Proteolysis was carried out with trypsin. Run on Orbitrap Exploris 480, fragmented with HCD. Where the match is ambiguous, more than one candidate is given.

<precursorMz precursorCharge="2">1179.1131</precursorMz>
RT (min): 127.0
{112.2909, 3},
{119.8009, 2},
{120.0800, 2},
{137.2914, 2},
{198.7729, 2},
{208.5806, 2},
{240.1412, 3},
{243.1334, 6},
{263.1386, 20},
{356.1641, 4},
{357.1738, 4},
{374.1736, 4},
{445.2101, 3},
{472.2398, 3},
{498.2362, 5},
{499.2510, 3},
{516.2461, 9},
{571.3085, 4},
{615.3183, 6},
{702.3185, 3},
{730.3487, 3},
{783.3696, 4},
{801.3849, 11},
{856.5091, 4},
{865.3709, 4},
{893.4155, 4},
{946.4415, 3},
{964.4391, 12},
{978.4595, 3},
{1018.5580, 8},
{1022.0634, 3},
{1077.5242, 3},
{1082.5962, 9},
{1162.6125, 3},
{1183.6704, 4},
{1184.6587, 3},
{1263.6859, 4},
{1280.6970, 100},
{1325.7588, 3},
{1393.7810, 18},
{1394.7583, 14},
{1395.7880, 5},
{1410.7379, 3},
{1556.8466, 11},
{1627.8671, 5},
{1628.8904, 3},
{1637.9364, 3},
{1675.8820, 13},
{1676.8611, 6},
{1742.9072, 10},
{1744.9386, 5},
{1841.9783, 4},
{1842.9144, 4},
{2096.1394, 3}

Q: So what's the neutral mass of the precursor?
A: Using (m/z − 1.00728) × 2, the mass is 2356.212 Da.

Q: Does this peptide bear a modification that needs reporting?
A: No, none.

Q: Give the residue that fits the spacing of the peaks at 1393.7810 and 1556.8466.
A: Gap: 163.0656 | Match: tyrosine (Y) | Residue mass: 163.0633

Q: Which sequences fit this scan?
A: ELMAAVDAYIPTPERPINLPF
How sure: near certain, 99%

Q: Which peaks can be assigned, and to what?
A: 120.0800: immonium F, 243.1334: b2, 263.1386: y2, 356.1641: b3-H2O, 357.1738: internal AAVD, 374.1736: b3, 445.2101: b4, 498.2362: b5-H2O, 516.2461: b5, 615.3183: b6, 730.3487: b7, 783.3696: b8-H2O, 801.3849: b8, 856.5091: y7, 946.4415: b9-H2O, 964.4391: b9, 1077.5242: b10, 1082.5962: y9, 1280.6970: y11, 1393.7810: y12, 1556.8466: y13, 1627.8671: y14, 1742.9072: y15, 1841.9783: y16